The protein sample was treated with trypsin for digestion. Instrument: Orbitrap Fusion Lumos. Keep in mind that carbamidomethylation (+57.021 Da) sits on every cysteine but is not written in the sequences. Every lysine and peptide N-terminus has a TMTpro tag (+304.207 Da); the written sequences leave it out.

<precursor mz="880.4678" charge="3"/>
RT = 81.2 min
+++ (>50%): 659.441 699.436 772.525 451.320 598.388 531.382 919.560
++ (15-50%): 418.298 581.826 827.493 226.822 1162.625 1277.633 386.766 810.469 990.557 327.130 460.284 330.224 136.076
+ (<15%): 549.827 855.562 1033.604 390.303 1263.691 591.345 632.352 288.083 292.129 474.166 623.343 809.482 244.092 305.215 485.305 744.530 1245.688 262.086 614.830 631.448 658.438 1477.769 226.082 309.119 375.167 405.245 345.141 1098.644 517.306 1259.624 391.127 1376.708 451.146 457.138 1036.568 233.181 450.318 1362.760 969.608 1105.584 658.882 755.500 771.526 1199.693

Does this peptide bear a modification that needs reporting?
The answer is yes: oxidation on M5.

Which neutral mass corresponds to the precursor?
(m/z − 1.00728) × 3 = 2638.382 Da.

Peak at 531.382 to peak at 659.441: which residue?
Measured gap 128.059 versus residue mass 128.059: a match to glutamine (Q).

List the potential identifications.
LIQLM(+15.99)NETVDGDYQTFK
Match confidence: 0.99

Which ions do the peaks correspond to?
136.076 (immonium Y) | 226.082 (internal NE-H2O) | 244.092 (internal NE) | 262.086 (internal M(+15.99)N) | 288.083 (internal DGD) | 292.129 (internal YQ) | 305.215 (tag ion) | 327.130 (internal NET-H2O) | 345.141 (internal NET) | 375.167 (internal LM(+15.99)N) | 390.303 (a1) | 391.127 (internal M(+15.99)NE) | 405.245 (y4-H2O 2+) | 418.298 (b1) | 451.146 (internal DGDY) | 451.320 (y1) | 531.382 (b2) | 598.388 (y2) | 631.448 (a3) | 659.441 (b3) | 699.436 (y3) | 744.530 (a4) | 755.500 (b4-NH3) | 772.525 (b4) | 809.482 (y4-H2O) | 810.469 (y4-NH3) | 827.493 (y4) | 855.562 (b5-CH4SO) | 919.560 (b5) | 969.608 (b6-CH4SO) | 990.557 (y5) | 1033.604 (b6) | 1098.644 (b7-CH4SO) | 1105.584 (y6) | 1199.693 (b8-CH4SO) | 1245.688 (b8-H2O) | 1259.624 (y8-H2O) | 1263.691 (b8) | 1277.633 (y8) | 1362.760 (b9) | 1376.708 (y9)

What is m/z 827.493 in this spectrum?
That peak, m/z 827.493, is y4: the last 4 residues (QTFK), charge 1+.

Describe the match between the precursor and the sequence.
We calculate m/z 880.4676, so the error is +0.2 ppm.

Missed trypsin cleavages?
Missed cleavages: none.

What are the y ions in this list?
y1, y2, y3, y4, y5, y6, y8 and y9.